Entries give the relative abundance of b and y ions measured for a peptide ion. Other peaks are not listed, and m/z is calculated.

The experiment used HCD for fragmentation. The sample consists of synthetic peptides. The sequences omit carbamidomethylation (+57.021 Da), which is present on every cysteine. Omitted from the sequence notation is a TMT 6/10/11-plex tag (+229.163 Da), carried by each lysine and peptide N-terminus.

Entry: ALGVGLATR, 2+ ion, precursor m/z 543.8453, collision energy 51
175.119; 820 y1
276.167; 90 y2
301.207; 720 b1
347.204; 80 y3
414.291; 390 b2
460.288; 40 y4
471.313; 1000 b3
517.309; 80 y5
570.381; 360 b4
616.378; 30 y6
627.403; 890 b5
673.399; 60 y7
740.487; 80 b6
786.483; 60 y8

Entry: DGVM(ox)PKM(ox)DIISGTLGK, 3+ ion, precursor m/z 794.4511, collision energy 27
345.197; 360 b1
376.276; 240 y1
402.219; 40 b2
433.297; 360 y2
501.287; 190 b3
546.381; 170 y3
551.820; 90 b6²⁺
625.338; 110 b7²⁺
647.429; 100 y4
648.322; 160 b4
682.851; 1000 b8²⁺
704.450; 280 y5
739.393; 390 b9²⁺
791.482; 720 y6
795.935; 460 b10²⁺
839.451; 120 b11²⁺
867.515; 310 y12²⁺
904.567; 290 y7
918.486; 80 b13²⁺
941.033; 60 y13²⁺
975.028; 90 b14²⁺
1003.539; 80 b15²⁺
1017.651; 450 y8
1019.078; 140 y15²⁺

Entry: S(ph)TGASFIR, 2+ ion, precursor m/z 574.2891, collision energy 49
175.119; 1000 y1
288.203; 90 y2
397.169; 60 b1
435.271; 60 y3
498.216; 30 b2
522.303; 60 y4
555.238; 60 b3
593.341; 30 y5
626.275; 30 b4
650.362; 120 y6
751.410; 80 y7

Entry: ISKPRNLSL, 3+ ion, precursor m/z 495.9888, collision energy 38
132.102; 200 y1
219.134; 267 y2
343.254; 200 b1
394.276; 1000 b3²⁺
442.802; 67 b4²⁺
520.853; 67 b5²⁺
528.840; 67 y7²⁺
572.356; 333 y8²⁺
577.874; 67 b6²⁺
699.415; 133 y6

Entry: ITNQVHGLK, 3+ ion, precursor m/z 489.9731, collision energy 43
342.224; 170 y4²⁺
343.254; 480 b1
376.276; 520 y1
444.302; 330 b2
461.769; 30 b6²⁺
489.360; 270 y2
490.280; 40 b7²⁺
546.381; 1000 y3
558.345; 620 b3
683.440; 300 y4
686.403; 730 b4
782.509; 30 y5
785.472; 150 b5

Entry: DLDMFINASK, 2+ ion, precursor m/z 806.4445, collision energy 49
345.197; 630 b1
376.276; 130 y1
458.281; 110 b2
463.308; 100 y2
534.345; 60 y3
573.308; 1000 b3
648.388; 60 y4
704.349; 240 b4
761.472; 20 y5
851.417; 110 b5
964.501; 20 b6
1078.544; 10 b7

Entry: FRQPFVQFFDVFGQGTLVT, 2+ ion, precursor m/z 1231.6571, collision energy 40
219.134; 20 y2
377.239; 30 b1
533.340; 90 b2
661.398; 40 b3
713.895; 70 b9²⁺
771.409; 1000 b10²⁺
820.943; 120 b11²⁺
894.477; 40 b12²⁺
905.519; 50 b5
922.988; 40 b13²⁺
987.017; 30 b14²⁺
1004.588; 90 b6
1015.528; 20 b15²⁺
1132.646; 80 b7
1279.715; 30 b8
1426.783; 10 b9
1541.810; 170 b10
1640.879; 10 b11

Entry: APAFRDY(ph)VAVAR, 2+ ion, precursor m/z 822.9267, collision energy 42
175.119; 1000 y1
246.156; 400 y2
301.207; 870 b1
345.224; 80 y3
398.260; 50 b2
416.262; 110 y4
444.250; 70 b6²⁺
469.297; 140 b3
565.765; 60 b7²⁺
616.366; 120 b4
650.818; 140 b9²⁺
672.827; 150 y11²⁺
758.360; 290 y6
772.467; 90 b5
873.387; 70 y7
887.494; 80 b6

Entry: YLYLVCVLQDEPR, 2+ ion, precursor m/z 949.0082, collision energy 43
175.119; 270 y1
272.172; 1000 y2
393.234; 620 b1
401.214; 200 y3
506.318; 370 b2
516.241; 20 y4
644.300; 20 y5
669.381; 360 b3
757.384; 30 y6
782.465; 230 b4
856.452; 30 y7
881.533; 120 b5
1016.483; 30 y8
1041.564; 60 b6
1115.551; 40 y9
1140.632; 10 b7
1228.635; 30 y10
1391.699; 30 y11
1504.783; 20 y12